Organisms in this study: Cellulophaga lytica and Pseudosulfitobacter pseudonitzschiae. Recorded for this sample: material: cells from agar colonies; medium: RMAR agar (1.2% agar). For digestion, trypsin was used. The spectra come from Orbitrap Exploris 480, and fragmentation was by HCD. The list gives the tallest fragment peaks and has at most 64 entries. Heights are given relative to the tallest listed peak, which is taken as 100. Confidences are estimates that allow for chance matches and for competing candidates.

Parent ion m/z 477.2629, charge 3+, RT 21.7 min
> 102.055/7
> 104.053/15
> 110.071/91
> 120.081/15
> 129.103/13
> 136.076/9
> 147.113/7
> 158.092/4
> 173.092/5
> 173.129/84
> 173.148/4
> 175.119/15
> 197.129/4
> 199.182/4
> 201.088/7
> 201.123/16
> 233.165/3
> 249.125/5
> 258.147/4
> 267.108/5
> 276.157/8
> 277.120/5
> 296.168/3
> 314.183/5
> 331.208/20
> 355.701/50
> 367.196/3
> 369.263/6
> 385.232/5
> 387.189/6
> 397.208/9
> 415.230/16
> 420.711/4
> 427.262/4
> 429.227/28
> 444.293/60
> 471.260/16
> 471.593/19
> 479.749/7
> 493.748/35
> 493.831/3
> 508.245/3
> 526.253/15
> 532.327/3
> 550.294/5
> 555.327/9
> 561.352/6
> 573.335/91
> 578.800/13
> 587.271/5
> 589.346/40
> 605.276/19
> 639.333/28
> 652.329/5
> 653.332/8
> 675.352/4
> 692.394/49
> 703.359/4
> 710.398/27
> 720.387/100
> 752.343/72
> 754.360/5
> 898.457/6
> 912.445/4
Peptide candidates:
  RVLYGMHELGVR [99%]
Chemical formula: C63H104N20O16S | Calculated monoisotopic mass: 1428.7660 Da | Matched intensity: 66% | Protein: DNA gyrase subunit A (gyrA, F0RHG5) | Protein positions: 46-57 | Taxon: Cellulophaga lytica | Stretches of unproven order: R1-L3
Peak identities: {"175.119": "y1", "331.208": "y3", "444.293": "y4", "573.335": "y5", "710.398": "y6", "355.701": "y6++", "898.457": "y8", "369.263": "b3", "532.327": "b4", "589.346": "b5", "720.387": "b6", "429.227": "b7++", "493.748": "b8++", "550.294": "b9++", "578.800": "b10++", "158.092": "y1-NH3", "314.183": "y3-NH3", "427.262": "y4-NH3", "555.327": "y5-H2O", "120.081": "b2-NH3++", "703.359": "b6-NH3", "420.711": "b7-NH3++", "561.352": "a5", "692.394": "a6", "471.260": "parent-H2O+++", "471.593": "parent-NH3+++", "267.108": "internal HE", "102.055": "imm. E", "104.053": "imm. M", "110.071": "imm. H", "136.076": "imm. Y"}